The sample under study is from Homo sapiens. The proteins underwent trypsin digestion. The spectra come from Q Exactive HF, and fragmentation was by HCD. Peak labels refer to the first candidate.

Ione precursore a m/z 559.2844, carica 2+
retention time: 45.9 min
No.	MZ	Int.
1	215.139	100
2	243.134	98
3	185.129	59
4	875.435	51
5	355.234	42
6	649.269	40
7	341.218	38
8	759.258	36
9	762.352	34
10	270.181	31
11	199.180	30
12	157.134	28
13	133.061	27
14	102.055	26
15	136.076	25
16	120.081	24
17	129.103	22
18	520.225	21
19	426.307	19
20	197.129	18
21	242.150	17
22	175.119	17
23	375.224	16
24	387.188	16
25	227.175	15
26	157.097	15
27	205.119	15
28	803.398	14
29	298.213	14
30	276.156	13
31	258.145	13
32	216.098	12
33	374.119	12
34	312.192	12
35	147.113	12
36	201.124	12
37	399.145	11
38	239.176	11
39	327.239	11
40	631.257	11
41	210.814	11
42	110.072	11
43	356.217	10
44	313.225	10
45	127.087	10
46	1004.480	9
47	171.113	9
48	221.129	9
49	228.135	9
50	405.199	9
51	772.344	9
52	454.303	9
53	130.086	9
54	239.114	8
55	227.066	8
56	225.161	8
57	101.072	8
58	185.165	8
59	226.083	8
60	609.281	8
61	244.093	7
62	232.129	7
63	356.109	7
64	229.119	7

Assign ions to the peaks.
mz,ion
147.113,y1 +K
276.156,y2 +E
405.199,y3 +E
520.225,y4 +D
649.269,y5 +E
762.352,y6 +I
875.435,y7 +L
1004.480,y8 +E
243.134,b2 +LE
356.217,b3 +L
129.103,y1-H2O
130.086,y1-NH3
258.145,y2-H2O
387.188,y3-H2O
631.257,y5-H2O
215.139,a2
356.109,int EDE-H2O
374.119,int EDE
102.055,imm E

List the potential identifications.
LELIEDEEK (near certain, 99%)

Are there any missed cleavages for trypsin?
Zero.